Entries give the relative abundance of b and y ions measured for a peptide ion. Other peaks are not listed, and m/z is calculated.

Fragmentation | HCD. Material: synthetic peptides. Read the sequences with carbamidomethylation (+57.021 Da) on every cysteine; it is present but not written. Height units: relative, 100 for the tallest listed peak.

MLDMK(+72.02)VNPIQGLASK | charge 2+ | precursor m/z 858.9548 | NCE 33
147.113	12	y1+
234.145	18	y2+
245.132	21	b2+
305.182	22	y3+
360.159	89	b3+
418.266	7	y4+
475.287	44	y5+
491.199	10	b4+
603.346	30	y6+
691.315	15	b5+
716.430	7	y7+
790.384	7	b6+
813.483	90	y8+
904.427	6	b7+
927.526	100	y9+
1026.594	74	y10+
1114.563	2	b9+
1226.710	29	y11+
1357.751	10	y12+
1472.778	15	y13+

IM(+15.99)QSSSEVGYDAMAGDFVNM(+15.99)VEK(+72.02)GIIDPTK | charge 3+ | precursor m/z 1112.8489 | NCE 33
147.113	19	y1+
248.160	14	y2+
261.127	18	b2+
345.213	100	y3+
389.185	17	b3+
460.240	52	y4+
476.217	14	b4+
573.324	24	y5+
686.408	6	y6+
743.430	43	y7+
779.324	13	b7+
878.392	10	b8+
935.414	9	b9+
943.546	23	y8+
1072.589	30	y9+
1171.657	24	y10+
1284.541	6	b12+
1382.611	17	b25++
1432.735	16	y12+
1439.153	6	b26++
1531.804	8	y13+

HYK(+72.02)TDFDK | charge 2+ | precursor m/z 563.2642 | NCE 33
147.113	89	y1+
262.140	54	y2+
301.130	100	b2+
301.650	1	b4++
359.164	8	b5++
409.208	63	y3+
413.203	3	y6++
494.735	5	y7++
501.246	29	b3+
524.235	21	y4+
602.293	9	b4+
625.283	38	y5+
717.320	77	b5+
825.399	68	y6+
864.389	18	b6+
979.416	37	b7+
988.462	94	y7+

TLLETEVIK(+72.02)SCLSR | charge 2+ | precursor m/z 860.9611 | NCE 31
175.119	100	y1+
215.139	40	b2+
262.151	10	y2+
457.266	5	b4+
517.787	13	y8++
622.298	16	y5+
632.832	8	y10++
673.847	4	b11++
822.414	5	y6+
1034.566	2	y8+
1099.625	2	b9+
1163.609	2	y9+
1346.687	5	b11+

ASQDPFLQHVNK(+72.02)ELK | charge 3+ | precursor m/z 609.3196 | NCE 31
147.113	49	y1+
159.076	32	b2+
195.123	2	y3++
260.197	28	y2+
389.239	2	y3+
470.267	5	y7++
589.356	5	y4+
590.838	3	y9++
619.302	7	b11++
646.283	10	b6+
664.372	13	y10++
703.398	17	y5+
712.898	100	y11++
770.412	17	y12++
802.467	22	y6+
834.441	5	y13++
939.526	20	y7+
1067.584	8	y8+
1123.553	7	b10+
1180.668	9	y9+
1327.737	2	y10+
1424.790	2	y11+

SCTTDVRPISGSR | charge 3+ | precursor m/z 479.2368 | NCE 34
175.119	10	y1+
248.070	12	b2+
308.674	3	y6++
319.172	1	y3+
349.118	1	b3+
386.725	6	y7++
406.204	5	y4+
436.259	100	y8++
493.773	15	y9++
519.289	1	y5+
544.296	24	y10++
559.269	3	b10++
594.820	64	y11++
616.341	25	y6+
674.836	6	y12++
986.538	1	y9+

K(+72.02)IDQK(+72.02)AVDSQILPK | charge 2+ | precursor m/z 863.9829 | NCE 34
147.113	28	y1+
244.166	100	y2+
314.207	37	b2+
357.250	33	y3+
429.234	34	b3+
470.334	8	y4+
557.293	31	b4+
598.392	3	y5+
685.424	20	y6+
757.409	17	b5+
800.451	28	y7+
828.446	12	b6+
899.520	29	y8+
927.515	12	b7+
970.557	57	y9+
1042.542	8	b8+
1129.573	2	b9+
1170.673	22	y10+
1298.731	8	y11+
1370.716	4	b11+
1413.758	42	y12+
1526.842	2	y13+

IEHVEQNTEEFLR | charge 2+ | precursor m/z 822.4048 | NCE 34
175.119	36	y1+
243.134	7	b2+
288.203	5	y2+
380.193	66	b3+
435.271	9	y3+
479.261	12	b4+
564.314	8	y4+
605.273	2	b10++
608.304	7	b5+
693.357	3	y5+
701.341	45	y11++
736.362	3	b6+
765.863	3	y12++
794.404	8	y6+
908.447	20	y7+
1036.506	29	y8+
1165.548	100	y9+
1264.617	65	y10+
1401.676	9	y11+

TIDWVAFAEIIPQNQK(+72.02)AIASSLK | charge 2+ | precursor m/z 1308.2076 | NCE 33
147.113	4	y1+
215.139	12	b2+
330.166	28	b3+
434.261	11	y4+
505.298	18	y5+
516.245	14	b4+
615.314	11	b5+
618.382	8	y6+
686.351	9	b6+
689.419	15	y7+
833.419	4	b7+
889.535	10	y8+
904.456	6	b8+
965.536	4	y17++
1017.594	5	y9+
1033.499	8	b9+
1131.637	9	y10+
1146.583	3	b10+
1259.667	4	b11+
1259.695	4	y11+
1356.720	100	b12+
1356.748	100	y12+
1469.832	21	y13+
1582.916	8	y14+
1711.959	7	y15+
1782.996	4	y16+

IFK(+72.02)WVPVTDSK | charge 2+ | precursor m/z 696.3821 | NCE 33
147.113	3	y1+
234.145	10	y2+
261.160	8	b2+
349.172	6	y3+
450.219	16	y4+
461.276	28	b3+
549.288	2	y5+
566.306	3	y9++
639.840	1	y10++
646.341	100	y6+
647.355	25	b4+
745.409	28	y7+
746.424	10	b5+
931.488	30	y8+
1131.604	14	y9+
1278.673	1	y10+

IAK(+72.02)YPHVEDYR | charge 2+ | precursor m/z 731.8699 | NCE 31
175.119	74	y1+
185.128	2	b2+
338.182	96	y2+
385.245	83	b3+
409.693	22	y6++
441.248	3	b7++
453.209	17	y3+
458.220	47	y7++
539.751	6	y8++
548.308	2	b4+
582.252	1	y4+
639.809	2	y9++
675.328	11	y10++
681.320	12	y5+
782.420	3	b6+
818.379	21	y6+
881.488	2	b7+
915.432	100	y7+
1010.531	4	b8+
1078.495	20	y8+
1125.557	12	b9+
1278.611	6	y9+
1288.621	1	b10+
1349.648	3	y10+